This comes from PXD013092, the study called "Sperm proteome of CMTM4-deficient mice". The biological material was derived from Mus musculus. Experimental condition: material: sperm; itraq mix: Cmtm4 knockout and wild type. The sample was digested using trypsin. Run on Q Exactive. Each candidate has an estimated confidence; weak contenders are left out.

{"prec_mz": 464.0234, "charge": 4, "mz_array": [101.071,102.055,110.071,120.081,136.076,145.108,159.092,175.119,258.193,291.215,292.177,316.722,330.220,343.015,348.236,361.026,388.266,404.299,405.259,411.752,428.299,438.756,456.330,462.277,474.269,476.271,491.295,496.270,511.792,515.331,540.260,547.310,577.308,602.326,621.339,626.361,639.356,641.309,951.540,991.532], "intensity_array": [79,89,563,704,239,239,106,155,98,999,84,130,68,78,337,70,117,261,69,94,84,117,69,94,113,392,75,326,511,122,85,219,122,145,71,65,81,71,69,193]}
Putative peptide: [iTRAQ4plex]-LK[iTRAQ4plex]EYEAAVEQLK[iTRAQ4plex]
Certainty: 99%
Modified residues: an iTRAQ 4-plex tag on the N-terminus, an iTRAQ 4-plex tag on K2 and an iTRAQ 4-plex tag on K12 | Elemental formula: C76[13C]9H141N18[15N]3O24 | Share of listed intensity explained: 46% | Source protein: ATPase family AAA domain-containing protein 3A (Atad3a, Q925I1) | Species: Mus musculus | Observed mass: 1852.064 Da
Peak annotations: 291.215 -> y1+; 404.299 -> y2+; 258.193 -> b1+; 330.220 -> b3++; 411.752 -> b4++; 951.540 -> b5+; 476.271 -> b5++; 511.792 -> b6++; 547.310 -> b7++; 515.331 -> y3-NH3+; 101.071 -> Imm-Q; 102.055 -> Imm-E; 136.076 -> Imm-Y; 145.108 -> intact tag